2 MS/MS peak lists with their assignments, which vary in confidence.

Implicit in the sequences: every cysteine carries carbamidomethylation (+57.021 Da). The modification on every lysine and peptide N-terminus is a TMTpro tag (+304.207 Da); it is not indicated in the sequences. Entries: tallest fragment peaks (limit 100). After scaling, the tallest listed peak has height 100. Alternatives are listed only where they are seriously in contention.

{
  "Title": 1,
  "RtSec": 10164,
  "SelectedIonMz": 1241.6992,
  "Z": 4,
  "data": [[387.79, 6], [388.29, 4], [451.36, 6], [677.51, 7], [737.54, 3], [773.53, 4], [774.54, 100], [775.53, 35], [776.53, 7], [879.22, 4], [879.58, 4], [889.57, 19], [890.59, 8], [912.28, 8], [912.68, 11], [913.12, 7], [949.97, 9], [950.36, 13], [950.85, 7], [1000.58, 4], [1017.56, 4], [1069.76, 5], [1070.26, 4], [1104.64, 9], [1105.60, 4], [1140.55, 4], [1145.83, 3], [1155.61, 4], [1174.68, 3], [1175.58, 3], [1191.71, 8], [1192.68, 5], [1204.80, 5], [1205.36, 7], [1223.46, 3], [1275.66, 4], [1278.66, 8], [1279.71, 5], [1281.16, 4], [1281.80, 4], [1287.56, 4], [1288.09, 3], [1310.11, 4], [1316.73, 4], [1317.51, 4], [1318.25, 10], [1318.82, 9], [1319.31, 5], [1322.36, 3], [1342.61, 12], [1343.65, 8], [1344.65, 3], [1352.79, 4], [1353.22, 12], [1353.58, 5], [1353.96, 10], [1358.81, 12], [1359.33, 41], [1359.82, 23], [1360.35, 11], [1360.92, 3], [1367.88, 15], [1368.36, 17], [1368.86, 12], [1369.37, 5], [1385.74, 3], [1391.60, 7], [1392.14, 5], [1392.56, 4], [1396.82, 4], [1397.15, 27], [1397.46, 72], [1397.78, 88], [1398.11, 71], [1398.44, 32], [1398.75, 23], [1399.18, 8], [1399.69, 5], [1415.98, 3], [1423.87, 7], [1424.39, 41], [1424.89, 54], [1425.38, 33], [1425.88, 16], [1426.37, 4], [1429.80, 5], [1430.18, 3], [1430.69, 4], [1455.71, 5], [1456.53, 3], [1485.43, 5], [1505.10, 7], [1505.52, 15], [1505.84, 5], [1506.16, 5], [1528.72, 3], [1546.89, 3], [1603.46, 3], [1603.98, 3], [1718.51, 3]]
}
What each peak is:
y1: 451.36
y3: 677.51
b1: 737.54
y4: 774.54
y4 isotope: 775.53
y5: 889.57
y5 isotope: 890.59
b18^3+: 912.68
b19^3+: 950.36
y6: 1017.56
y7: 1104.64
y7 isotope: 1105.60
y8: 1191.71
y8 isotope: 1192.68
y9: 1278.66
y9 isotope: 1279.71
b17^2+ or y21-18^2+: 1318.82
b30^3+ or b18-18^2+: 1359.33
b18^2+: 1368.36
b31^3+: 1397.78
b19^2+: 1424.89
b34^3+: 1505.52
y11: 1528.72
b21^2+: 1546.89
b22^2+: 1603.46
b24^2+: 1718.51
Interpretation: KPLLESGTLGTKGN(+0.98)VQVVIPFLTESYSSSQDPPEK
P(correct): 0.45
Lower-ranked matches: KPLLESGTLGTKGNVQ(+0.98)VVIPFLTESYSSSQDPPEK (0.30); KPLLESGTLGTKGNVQVVIPFLTESYSSSQDPPEK picked at isotope +1 (0.10); anything else (0.15)
From protein: Ubiquitin-like modifier-activating enzyme 1 (UBA1, P22314)

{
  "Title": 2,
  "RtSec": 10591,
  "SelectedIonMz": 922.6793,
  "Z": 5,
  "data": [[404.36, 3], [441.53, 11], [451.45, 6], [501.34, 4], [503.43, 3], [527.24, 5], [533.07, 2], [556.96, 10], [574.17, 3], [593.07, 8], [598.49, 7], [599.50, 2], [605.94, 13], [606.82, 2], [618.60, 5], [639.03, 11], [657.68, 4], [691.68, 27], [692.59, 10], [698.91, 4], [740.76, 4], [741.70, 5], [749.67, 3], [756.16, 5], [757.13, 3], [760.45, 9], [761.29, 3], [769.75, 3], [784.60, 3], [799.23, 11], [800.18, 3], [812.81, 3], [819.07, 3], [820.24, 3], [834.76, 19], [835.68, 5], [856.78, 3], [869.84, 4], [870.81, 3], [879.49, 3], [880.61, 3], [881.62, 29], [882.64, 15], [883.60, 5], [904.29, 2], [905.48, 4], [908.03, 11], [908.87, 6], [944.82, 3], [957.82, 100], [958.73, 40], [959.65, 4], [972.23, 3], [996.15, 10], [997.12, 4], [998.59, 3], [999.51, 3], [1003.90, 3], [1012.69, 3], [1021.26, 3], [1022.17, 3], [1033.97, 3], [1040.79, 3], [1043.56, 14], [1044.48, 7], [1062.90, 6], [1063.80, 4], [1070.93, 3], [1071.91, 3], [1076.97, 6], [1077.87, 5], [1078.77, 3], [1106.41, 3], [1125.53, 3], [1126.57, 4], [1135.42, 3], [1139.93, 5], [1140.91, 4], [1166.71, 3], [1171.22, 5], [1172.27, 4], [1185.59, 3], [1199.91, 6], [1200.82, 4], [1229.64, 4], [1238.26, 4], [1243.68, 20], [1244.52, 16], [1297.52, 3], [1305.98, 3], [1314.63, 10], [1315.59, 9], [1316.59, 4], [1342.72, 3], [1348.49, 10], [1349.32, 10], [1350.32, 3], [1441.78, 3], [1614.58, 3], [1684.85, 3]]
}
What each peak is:
y4^2+: 441.53
y1: 451.45
y2: 598.49
y9^2+: 691.68
y3: 784.60
b9^2+: 799.23
b10^2+: 834.76
y4: 881.62
y4 isotope: 882.64
b11^2+: 908.03
b12^2+: 957.82
y5: 1012.69
y19^2+: 1243.68
y21^2+: 1348.49
Interpretation: KIGYNPDTVAFVPISGWN(+0.98)GDNMLEPSANMPWFK
P(correct): 0.45
Lower-ranked matches: KIGYNPDTVAFVPISGWNGDN(+0.98)MLEPSANMPWFK (0.10); KIGYN(+0.98)PDTVAFVPISGWNGDNMLEPSANMPWFK (0.10); anything else (0.35)
The peaks do not settle the modification site.

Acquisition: Taxon: Homo sapiens. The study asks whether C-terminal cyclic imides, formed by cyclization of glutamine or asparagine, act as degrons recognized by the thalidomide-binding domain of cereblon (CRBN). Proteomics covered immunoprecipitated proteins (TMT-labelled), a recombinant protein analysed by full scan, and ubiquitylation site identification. Peptides were produced with trypsin as the protease. Acquired with CID fragmentation. Fragment tolerance: 0.5 m/z.